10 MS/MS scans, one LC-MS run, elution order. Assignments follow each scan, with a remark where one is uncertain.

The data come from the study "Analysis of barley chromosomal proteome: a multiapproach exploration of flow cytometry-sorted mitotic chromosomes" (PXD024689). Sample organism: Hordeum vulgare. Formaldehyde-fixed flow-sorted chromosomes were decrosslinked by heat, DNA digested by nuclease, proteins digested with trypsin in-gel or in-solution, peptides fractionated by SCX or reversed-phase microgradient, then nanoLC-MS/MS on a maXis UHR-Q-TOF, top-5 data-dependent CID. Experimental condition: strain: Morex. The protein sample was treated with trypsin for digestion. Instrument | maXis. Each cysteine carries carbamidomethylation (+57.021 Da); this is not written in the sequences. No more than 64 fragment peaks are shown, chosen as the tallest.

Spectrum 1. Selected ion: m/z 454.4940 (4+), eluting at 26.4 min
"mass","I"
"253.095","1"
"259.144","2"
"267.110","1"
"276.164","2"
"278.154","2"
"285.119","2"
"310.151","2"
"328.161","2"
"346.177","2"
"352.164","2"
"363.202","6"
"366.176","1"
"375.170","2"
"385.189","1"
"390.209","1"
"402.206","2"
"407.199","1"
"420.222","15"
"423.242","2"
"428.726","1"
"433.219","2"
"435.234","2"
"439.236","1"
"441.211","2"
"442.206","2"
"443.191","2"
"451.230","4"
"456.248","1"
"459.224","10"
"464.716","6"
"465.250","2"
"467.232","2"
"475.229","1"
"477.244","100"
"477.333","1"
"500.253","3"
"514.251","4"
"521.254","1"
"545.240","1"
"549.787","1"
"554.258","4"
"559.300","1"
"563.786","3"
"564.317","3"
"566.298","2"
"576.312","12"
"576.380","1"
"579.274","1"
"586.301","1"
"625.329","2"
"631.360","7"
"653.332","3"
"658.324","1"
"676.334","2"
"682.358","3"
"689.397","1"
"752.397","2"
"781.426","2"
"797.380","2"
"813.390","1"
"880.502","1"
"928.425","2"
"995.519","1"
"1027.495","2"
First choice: MDKSTIHDVVLVGGSTR
Assignment confidence: 0.99
PTMs: none | Chemical formula: C76H131N23O26S | Theoretical neutral mass: 1813.9356 Da | Error: +6.2 ppm | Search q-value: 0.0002
Peak annotations:
477.244,y5
420.222,y4
576.312,y6
363.202,y3
464.716,b8++
514.251,b9++
451.230,internal-HDVV
563.786,b10++
375.170,b3
352.164,internal-HDV
346.177,y3-NH3
676.334,b6
402.206,y4-H2O
1027.495,b9
259.144,y2-NH3
465.250,internal-IHDV
276.164,y2
928.425,b8
310.151,b8+++
366.176,internal-IHD
658.324,b6-H2O
689.397,y7
407.199,b7++
253.095,internal-HD
545.240,b5-H2O
813.390,b7

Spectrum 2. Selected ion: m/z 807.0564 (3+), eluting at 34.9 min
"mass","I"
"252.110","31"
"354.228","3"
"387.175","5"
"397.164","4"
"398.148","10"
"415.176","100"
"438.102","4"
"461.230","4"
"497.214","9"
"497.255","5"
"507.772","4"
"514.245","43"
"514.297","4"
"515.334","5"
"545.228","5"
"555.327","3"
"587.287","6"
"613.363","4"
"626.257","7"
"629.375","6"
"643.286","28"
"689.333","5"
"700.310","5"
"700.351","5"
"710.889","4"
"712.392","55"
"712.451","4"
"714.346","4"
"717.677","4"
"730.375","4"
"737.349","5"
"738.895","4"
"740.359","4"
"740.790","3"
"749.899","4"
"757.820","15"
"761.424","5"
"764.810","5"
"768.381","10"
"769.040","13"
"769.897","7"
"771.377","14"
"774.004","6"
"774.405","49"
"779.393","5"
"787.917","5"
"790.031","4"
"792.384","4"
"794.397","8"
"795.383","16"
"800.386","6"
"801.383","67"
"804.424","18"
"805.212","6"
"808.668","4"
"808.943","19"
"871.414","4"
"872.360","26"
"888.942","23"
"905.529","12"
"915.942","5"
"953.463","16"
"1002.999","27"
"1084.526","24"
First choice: NHYVEGGDAGNREDYINQLVR
Assignment confidence: 0.99
PTMs: none | Chemical formula: C102H155N33O36 | Theoretical neutral mass: 2418.1312 Da | Error: +6.7 ppm | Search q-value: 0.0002
Peak annotations:
415.176,b3
801.383,prec-NH3+++
774.405,y13++
514.245,b4
252.110,b2
643.286,b5
1002.999,y18++
872.360,b8
1084.526,y19++
888.942,y16++
953.463,y17++
757.820,b14++
769.040,y20+++
905.529,y7
398.148,b3-NH3
497.214,b4-NH3
626.257,b5-NH3
629.375,y5
700.310,b6
515.334,y4
730.375,y12-NH3++
397.164,b3-H2O

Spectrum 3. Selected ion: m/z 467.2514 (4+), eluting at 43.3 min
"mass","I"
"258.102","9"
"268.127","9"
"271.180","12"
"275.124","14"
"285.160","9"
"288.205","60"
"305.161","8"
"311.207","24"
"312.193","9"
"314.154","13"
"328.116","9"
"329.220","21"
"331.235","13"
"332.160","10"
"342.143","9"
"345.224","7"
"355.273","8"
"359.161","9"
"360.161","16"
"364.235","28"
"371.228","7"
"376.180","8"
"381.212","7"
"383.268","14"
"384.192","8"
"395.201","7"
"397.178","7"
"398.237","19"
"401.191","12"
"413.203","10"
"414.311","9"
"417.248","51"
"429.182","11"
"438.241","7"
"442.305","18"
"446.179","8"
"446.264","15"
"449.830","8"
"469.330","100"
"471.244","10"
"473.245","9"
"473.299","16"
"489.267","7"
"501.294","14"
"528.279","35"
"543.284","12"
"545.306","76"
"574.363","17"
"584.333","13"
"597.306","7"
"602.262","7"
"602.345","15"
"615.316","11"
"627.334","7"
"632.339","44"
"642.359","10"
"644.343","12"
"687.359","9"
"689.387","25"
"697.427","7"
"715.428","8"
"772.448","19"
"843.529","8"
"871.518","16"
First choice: SKILSEEFGWDKDLAK
Assignment confidence: 0.90
PTMs: none | Chemical formula: C85H132N20O27 | Theoretical neutral mass: 1864.9571 Da | Error: +10.4 ppm | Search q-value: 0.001
Peak annotations:
689.387,y6
311.207,b3-H2O
329.220,b3
442.305,b4
574.363,y5
446.264,y4
331.235,y3
312.193,b3-NH3
414.311,a4
438.241,y7++
Looks chimeric with: ILHHTIGVPDFSQELR (4+), giving y2 288.205, b3 364.235, y3 417.248, b4 501.294, y4 545.306, b5 602.345, y5 632.339, b6 715.428, b7 772.448, b8 871.518

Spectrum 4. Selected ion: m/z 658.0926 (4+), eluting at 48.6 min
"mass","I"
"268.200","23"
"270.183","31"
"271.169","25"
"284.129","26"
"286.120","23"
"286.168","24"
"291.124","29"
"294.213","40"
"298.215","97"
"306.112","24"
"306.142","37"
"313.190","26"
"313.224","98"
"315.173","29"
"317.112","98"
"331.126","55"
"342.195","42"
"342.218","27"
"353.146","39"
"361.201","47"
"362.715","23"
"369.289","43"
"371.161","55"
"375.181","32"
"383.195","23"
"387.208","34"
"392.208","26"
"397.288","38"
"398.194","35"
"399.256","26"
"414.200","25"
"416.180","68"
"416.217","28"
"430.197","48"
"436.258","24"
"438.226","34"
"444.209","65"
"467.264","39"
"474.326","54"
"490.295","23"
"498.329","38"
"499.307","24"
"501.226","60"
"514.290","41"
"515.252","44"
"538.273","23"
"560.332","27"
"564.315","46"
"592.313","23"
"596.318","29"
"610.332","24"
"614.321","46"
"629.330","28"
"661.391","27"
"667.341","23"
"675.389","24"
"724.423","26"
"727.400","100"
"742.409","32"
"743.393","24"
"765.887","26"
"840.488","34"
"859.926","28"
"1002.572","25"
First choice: LALVTGGDIASTFDNPESVKLGHCK
Assignment confidence: 0.90
PTMs: only the fixed ones | Chemical formula: C114H185N31O38S | Theoretical neutral mass: 2628.3218 Da | Error: +7.4 ppm | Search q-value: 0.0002
Peak annotations:
727.400,b8
298.215,b3
444.209,y3
501.226,y4
331.126,internal-TGGD
614.321,y5
369.289,a4
498.329,b5
397.288,b4
840.488,b9
742.409,y6
859.926,y15++
765.887,y13++

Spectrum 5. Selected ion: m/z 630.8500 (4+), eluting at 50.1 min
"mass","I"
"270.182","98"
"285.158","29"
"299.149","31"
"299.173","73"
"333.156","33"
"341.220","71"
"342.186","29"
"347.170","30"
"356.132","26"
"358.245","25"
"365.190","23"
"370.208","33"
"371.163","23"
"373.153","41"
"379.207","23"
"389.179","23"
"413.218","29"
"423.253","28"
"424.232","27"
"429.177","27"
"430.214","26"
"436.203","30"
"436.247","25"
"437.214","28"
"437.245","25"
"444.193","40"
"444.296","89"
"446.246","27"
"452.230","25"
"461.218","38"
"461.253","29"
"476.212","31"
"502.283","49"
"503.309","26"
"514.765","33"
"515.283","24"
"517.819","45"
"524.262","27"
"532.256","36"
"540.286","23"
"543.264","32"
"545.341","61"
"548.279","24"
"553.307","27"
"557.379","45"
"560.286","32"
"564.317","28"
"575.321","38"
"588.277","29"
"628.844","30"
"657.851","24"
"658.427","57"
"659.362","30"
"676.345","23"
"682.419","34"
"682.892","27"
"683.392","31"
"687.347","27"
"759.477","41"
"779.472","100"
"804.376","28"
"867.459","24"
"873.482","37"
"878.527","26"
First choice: AVVAQFNADQLLTDRPHVSALVR
Assignment confidence: 0.90
PTMs: none | Chemical formula: C111H182N34O33 | Theoretical neutral mass: 2519.3609 Da | Error: +4.0 ppm | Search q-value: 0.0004
Peak annotations:
270.182,b3
341.220,b4
545.341,y5
517.819,y9++
575.321,y10++
659.362,b18+++
878.527,y8

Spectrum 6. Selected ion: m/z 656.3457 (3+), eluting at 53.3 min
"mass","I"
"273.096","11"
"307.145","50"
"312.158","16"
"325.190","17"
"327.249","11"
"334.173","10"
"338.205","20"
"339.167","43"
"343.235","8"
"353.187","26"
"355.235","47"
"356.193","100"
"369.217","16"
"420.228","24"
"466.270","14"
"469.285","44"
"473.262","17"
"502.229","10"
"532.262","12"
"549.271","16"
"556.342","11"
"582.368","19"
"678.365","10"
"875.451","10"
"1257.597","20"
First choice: VQQLLQDFFNGKELCK
Assignment confidence: 0.90
PTMs: only the fixed ones | Chemical formula: C88H139N23O26S | Theoretical neutral mass: 1965.9982 Da | Error: +8.7 ppm | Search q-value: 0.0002
Peak annotations:
356.193,b3
307.145,y2
355.235,internal-QLL
469.285,b4
339.167,b3-NH3
420.228,y3
1257.597,y10
582.368,b5
549.271,y4

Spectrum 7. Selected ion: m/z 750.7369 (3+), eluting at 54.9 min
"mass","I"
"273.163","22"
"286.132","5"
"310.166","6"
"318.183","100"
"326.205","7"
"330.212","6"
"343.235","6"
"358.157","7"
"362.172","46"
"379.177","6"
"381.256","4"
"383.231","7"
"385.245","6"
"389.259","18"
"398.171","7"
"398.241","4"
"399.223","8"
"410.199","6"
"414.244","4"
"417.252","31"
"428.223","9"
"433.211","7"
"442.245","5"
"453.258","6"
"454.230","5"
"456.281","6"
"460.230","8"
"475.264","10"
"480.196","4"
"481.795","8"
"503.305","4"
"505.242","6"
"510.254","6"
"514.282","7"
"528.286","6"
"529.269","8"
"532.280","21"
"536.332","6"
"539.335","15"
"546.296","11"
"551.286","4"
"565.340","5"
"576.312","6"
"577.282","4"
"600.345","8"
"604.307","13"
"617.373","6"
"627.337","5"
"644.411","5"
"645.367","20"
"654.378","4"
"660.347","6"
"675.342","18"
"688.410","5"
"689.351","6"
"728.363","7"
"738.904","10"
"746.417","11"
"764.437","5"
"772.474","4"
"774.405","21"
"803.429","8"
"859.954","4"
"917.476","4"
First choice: AVFVDLEPTVIDEVRTGAYR
Assignment confidence: 0.90
PTMs: none | Chemical formula: C101H160N26O32 | Theoretical neutral mass: 2249.1692 Da | Error: +8.7 ppm | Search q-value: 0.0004
Peak annotations:
318.183,b3
362.172,internal-FVD
417.252,b4
532.280,b5
774.405,b7
645.367,b6
389.259,a4
746.417,a7
738.904,y13++
803.429,y14++
617.373,a6
859.954,y15++
917.476,y16++

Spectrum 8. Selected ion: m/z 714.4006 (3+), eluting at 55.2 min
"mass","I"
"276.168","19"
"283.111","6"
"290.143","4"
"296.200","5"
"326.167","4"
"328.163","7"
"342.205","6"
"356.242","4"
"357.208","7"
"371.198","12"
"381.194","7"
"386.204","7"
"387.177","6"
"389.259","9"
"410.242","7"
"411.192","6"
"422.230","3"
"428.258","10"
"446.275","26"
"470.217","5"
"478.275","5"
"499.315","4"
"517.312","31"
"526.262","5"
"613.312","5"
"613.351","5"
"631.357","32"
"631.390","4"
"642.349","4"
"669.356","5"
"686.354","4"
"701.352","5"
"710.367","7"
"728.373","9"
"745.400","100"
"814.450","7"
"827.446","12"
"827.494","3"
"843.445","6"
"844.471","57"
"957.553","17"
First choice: AALDKWGTIDILVNNAGITR
Assignment confidence: 0.90
PTMs: none | Chemical formula: C95H157N27O29 | Theoretical neutral mass: 2140.1641 Da | Error: +7.4 ppm | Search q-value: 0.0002
Peak annotations:
745.400,y7
844.471,y8
631.357,y6
517.312,y5
446.275,y4
276.168,y2
957.553,y9
371.198,b4
827.446,y8-NH3
728.373,y7-NH3
328.163,internal-VNN
843.445,b8
342.205,internal-IDI
613.351,y6-H2O

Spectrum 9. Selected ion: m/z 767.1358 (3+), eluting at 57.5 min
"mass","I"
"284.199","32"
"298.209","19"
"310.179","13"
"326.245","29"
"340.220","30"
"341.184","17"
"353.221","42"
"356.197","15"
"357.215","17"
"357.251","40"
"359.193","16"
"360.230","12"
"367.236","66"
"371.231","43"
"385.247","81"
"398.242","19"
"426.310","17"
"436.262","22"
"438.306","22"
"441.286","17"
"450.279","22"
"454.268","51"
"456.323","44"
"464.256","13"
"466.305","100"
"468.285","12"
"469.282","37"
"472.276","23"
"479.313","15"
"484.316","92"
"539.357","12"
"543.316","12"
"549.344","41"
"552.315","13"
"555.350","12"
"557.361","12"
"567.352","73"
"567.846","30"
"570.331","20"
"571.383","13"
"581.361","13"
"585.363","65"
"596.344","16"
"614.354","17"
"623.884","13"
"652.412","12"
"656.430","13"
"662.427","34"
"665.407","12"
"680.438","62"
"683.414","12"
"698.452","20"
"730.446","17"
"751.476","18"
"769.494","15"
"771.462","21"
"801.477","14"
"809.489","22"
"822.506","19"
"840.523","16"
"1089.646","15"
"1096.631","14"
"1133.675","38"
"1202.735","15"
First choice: LLGTVTIAAGGVLPNIHTTLLPK
Assignment confidence: 0.99
PTMs: none | Chemical formula: C106H183N27O29 | Theoretical neutral mass: 2298.3675 Da | Error: +7.9 ppm | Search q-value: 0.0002
Peak annotations:
466.305,b5-H2O
484.316,b5
385.247,b4
567.352,b6-H2O
367.236,b4-H2O
585.363,b6
680.438,b7-H2O
456.323,a5
371.231,internal-LGTV
357.251,y3
1133.675,y10
284.199,b3
340.220,y3-NH3
809.489,y7
698.452,b7
822.506,b9-H2O
751.476,b8-H2O
730.446,y14++
357.215,internal-TIAA
840.523,b9
359.193,internal-GTVT
769.494,b8
801.477,y16++
623.884,y11++
571.383,y5

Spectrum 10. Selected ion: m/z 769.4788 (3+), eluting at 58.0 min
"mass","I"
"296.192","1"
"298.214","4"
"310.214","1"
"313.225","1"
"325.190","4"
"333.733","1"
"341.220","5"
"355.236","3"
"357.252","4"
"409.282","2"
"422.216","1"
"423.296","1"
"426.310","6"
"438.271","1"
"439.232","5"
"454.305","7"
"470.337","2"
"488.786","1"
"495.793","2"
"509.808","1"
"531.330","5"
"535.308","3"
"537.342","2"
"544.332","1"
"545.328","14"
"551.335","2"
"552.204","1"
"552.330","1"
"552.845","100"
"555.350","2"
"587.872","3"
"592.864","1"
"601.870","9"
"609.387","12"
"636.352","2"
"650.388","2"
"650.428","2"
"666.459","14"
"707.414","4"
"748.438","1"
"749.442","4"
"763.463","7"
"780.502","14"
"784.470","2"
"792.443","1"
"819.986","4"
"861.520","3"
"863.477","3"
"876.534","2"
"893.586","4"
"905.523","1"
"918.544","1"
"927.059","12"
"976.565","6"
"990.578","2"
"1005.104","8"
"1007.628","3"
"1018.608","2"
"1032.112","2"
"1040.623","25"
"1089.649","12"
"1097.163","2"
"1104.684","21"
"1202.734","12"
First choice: LLAGVTIAHGGVLPNINPVLLPK
Assignment confidence: 0.50
Runners-up: LLAGVTIAHGGVIPNINPVLLPK (prob. 0.50)
The sequence fits with Ile and with Leu.
Peak annotations under the best match:
552.845,y10++
1040.623,y21++
1104.684,y10
780.502,y7
666.459,y6
545.328,b12++
1089.649,b12
1202.734,b13
609.387,y11++
927.059,y18++
601.870,b13++
1005.104,y20++
454.305,b5
763.463,prec-H2O+++
426.310,a5
439.232,internal-PNIN
341.220,internal-LAGV
819.986,y16++
298.214,b3
357.252,y3
707.414,b15++
325.190,internal-LPN
893.586,y8
355.236,b4
1007.628,y9
537.342,b6-H2O
876.534,b9
990.578,b11
495.793,b11++
555.350,b6
784.470,y15++
470.337,y4
650.428,b7-H2O
1097.163,y22++
310.214,internal-VLP
918.544,y18-NH3++
592.864,b13-H2O++
423.296,internal-PVLL
544.332,y10-NH3++
333.733,y6++
438.271,internal-LPNI